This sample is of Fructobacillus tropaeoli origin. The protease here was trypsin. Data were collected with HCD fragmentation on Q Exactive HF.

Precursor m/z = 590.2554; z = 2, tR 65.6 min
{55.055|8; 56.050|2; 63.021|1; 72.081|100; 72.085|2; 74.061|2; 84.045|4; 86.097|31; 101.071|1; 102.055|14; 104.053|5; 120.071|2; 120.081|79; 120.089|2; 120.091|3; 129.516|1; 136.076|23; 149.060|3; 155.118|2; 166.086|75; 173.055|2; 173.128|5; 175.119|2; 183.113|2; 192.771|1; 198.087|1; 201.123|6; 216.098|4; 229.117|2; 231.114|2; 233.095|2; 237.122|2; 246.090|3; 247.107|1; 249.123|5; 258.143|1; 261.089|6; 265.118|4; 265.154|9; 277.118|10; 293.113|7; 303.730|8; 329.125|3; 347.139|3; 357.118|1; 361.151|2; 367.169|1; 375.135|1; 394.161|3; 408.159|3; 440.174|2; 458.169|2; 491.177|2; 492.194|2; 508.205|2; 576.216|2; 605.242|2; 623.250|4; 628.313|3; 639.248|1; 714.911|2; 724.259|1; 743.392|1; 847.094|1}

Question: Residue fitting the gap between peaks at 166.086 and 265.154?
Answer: Spacing 99.068 -> valine (V), residue mass 99.068.

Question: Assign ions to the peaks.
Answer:
| m/z | ion |
|---|---|
| 166.09 | y(1) +F |
| 265.15 | y(2) +V |
| 277.12 | b(2) +FE |
| 408.16 | b(3) +M |
| 623.25 | b(5) +NT |
| 605.24 | b(5)-H2O |
| 249.12 | a(2) |
| 198.09 | internal-NT-H2O |
| 201.12 | internal-EV-CO |
| 216.10 | internal-NT |
| 229.12 | internal-EV |
| 233.10 | internal-EM-CO |
| 237.12 | internal-TY-CO |
| 246.09 | internal-MN |
| 247.11 | internal-TY-H2O |
| 261.09 | internal-EM |
| 265.12 | internal-TY |
| 293.11 | internal-YE |
| 347.14 | internal-MNT |
| 375.14 | internal-EMN |
| 394.16 | internal-TYE |
| 508.21 | internal-NTYE |
| 72.08 | Imm-V |
| 74.06 | Imm-T |
| 84.05 | Imm-E-H2O |
| 102.06 | Imm-E |
| 104.05 | Imm-M |
| 120.08 | Imm-F |
| 136.08 | Imm-Y |

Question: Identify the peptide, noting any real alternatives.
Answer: FEMNTYEVF
Conf.: strong

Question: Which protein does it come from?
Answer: Threonine dehydrogenase or Mannitol dehydrogenase (Mdh) (FTRO_0013510, A0A3F3GZ18), residues 264 to 272.

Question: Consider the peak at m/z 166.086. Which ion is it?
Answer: m/z 166.086 corresponds to y(1), i.e. the last residue (F), charge 1+.

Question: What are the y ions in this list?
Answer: y1 and y2.

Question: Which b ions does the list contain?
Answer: b2, b3 and b5.